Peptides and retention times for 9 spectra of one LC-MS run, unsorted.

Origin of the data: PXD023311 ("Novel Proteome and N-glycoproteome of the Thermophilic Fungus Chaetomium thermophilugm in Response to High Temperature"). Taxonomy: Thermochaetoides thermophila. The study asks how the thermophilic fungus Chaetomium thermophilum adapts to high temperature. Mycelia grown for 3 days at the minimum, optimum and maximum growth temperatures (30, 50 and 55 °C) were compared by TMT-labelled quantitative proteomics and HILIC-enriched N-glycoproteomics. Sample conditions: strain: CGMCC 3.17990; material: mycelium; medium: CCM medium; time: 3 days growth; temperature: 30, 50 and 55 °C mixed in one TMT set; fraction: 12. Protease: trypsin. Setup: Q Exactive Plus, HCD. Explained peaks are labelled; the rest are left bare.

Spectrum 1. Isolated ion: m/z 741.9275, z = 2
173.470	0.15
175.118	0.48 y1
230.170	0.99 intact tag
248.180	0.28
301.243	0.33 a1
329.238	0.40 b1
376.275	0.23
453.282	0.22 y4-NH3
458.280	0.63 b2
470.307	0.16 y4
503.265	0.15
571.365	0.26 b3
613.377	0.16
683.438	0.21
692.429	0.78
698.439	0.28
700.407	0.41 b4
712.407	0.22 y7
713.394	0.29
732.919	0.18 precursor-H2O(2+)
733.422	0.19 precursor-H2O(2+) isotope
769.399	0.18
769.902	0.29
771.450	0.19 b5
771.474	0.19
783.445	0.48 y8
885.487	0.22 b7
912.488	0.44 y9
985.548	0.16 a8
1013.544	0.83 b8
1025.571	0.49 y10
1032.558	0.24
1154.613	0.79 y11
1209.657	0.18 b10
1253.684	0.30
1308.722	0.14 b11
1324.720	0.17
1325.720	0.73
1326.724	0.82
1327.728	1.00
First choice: (tmt)-VEIEAGGQPVVR (confident)
Elution time: 17.9 minutes

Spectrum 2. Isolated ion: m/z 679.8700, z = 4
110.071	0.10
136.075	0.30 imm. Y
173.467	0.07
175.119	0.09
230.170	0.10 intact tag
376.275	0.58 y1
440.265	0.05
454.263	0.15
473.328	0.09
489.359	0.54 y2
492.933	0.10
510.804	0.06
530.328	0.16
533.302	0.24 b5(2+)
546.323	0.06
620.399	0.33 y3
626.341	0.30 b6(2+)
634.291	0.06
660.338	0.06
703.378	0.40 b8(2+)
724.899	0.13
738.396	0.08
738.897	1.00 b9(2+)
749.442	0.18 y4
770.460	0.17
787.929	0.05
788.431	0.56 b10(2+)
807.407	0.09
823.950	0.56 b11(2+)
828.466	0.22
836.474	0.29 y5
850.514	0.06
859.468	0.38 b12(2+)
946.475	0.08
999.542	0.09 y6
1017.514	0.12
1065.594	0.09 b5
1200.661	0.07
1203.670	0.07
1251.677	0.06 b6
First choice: (tmt)-FK(tmt)ESDWPGAVAAYSEMIK(tmt) (confident)
Elution time: 32.1 minutes

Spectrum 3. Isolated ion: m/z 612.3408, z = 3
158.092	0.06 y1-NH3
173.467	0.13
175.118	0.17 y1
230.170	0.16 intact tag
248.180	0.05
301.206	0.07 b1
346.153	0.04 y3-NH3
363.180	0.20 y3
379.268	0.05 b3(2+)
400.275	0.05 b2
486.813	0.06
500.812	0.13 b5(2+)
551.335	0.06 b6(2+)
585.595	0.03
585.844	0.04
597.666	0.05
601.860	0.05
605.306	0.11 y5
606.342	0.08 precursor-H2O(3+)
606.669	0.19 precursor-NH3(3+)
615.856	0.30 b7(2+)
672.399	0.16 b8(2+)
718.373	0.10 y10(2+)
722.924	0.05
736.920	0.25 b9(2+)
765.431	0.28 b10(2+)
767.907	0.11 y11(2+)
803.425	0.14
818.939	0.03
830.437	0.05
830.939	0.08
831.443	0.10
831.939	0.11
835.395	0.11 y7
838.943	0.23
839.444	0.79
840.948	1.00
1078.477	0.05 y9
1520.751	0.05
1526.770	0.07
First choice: (tmt)-AVK(tmt)NETELEGMR (confident)
Elution time: 14.9 minutes

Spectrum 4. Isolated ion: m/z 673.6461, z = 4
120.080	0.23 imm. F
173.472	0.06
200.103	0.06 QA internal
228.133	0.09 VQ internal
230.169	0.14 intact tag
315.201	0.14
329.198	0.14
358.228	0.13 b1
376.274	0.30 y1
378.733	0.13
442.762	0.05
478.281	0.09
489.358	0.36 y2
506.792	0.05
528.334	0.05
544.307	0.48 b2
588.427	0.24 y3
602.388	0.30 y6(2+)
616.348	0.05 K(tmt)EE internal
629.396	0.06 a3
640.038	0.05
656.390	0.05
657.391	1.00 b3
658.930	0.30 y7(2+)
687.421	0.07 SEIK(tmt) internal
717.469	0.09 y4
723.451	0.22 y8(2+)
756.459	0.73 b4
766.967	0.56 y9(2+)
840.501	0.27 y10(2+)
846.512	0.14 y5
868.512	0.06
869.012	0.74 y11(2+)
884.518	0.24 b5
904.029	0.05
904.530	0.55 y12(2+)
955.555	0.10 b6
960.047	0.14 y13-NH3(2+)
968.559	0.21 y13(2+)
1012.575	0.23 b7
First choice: (tmt)-QWLVQAGFSEIK(tmt)EEVIK(tmt) (confident)
Elution time: 33.6 minutes

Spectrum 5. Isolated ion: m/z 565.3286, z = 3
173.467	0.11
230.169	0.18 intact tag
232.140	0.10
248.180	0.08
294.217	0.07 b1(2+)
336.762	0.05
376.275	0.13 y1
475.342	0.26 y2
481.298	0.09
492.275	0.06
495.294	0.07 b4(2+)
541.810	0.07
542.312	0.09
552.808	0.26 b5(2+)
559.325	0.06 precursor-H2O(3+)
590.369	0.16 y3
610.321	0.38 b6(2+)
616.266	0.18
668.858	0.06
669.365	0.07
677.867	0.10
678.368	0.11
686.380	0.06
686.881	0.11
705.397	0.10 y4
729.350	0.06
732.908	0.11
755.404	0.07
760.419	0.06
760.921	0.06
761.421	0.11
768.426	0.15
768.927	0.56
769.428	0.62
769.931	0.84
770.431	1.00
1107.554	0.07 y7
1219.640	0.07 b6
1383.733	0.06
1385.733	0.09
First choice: (tmt)-K(tmt)LC(cam)EDDVK(tmt) (confident)
Elution time: 13.8 minutes

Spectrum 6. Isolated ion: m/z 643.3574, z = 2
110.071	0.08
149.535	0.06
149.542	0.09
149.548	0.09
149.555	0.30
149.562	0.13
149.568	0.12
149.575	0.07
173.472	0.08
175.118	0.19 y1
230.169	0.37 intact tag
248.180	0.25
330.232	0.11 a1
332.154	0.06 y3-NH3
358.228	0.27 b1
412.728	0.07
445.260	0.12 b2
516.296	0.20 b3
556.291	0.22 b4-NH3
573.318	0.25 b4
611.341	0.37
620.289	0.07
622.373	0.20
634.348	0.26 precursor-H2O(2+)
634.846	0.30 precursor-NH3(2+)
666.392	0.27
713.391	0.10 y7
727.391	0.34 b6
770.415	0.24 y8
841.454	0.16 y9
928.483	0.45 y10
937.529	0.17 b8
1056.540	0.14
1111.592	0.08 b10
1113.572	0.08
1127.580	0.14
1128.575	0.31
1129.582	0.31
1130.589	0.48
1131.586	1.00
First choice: (tmt)-QSAGPGPLSSR (confident)
Elution time: 10.8 minutes

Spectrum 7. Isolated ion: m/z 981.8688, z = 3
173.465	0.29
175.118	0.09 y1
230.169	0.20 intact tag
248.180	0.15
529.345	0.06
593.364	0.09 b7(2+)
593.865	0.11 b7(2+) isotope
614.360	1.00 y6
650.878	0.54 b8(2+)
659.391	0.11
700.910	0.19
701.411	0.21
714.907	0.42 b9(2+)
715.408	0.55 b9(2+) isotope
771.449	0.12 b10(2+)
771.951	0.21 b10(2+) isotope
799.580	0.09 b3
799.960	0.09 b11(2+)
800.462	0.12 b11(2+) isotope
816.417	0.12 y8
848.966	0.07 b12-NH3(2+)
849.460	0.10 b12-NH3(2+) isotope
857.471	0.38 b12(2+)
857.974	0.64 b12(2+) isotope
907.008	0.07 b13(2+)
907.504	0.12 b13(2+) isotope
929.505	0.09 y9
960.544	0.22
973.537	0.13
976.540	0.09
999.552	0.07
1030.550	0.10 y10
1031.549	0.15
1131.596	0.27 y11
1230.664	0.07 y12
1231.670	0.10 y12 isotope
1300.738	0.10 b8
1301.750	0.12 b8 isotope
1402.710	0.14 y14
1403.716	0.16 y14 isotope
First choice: (tmt)-K(tmt)VLAGEEDQLGDVTTLSDPSVVGR (confident)
Elution time: 24.7 minutes

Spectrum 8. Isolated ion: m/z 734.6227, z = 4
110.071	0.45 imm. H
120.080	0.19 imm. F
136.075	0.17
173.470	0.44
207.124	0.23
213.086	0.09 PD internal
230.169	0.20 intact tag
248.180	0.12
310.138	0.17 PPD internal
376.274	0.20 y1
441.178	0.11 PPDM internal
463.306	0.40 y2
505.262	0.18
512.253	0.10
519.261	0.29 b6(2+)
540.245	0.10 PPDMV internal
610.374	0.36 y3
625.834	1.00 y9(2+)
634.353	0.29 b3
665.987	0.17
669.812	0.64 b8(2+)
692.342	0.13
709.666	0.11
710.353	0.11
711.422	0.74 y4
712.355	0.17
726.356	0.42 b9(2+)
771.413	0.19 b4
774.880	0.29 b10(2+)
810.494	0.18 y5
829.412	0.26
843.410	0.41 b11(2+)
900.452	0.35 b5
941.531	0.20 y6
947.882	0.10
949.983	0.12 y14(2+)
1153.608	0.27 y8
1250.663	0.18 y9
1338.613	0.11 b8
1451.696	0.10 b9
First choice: (tmt)-FWAHEHWDLPHPPDMVTFSK(tmt) (confident)
Elution time: 28.6 minutes

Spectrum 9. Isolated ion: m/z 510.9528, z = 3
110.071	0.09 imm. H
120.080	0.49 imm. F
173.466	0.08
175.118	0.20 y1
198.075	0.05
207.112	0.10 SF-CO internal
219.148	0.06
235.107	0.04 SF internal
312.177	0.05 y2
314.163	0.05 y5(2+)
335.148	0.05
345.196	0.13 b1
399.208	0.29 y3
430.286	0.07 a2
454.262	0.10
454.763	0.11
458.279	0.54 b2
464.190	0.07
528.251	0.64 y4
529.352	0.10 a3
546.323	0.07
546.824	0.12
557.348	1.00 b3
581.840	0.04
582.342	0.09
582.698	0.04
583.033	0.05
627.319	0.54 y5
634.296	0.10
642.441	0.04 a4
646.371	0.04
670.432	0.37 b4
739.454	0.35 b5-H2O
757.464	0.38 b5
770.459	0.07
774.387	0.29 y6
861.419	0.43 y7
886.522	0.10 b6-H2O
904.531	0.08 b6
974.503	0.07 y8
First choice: (tmt)-DLVLSFVESHR (confident)
Elution time: 28.9 minutes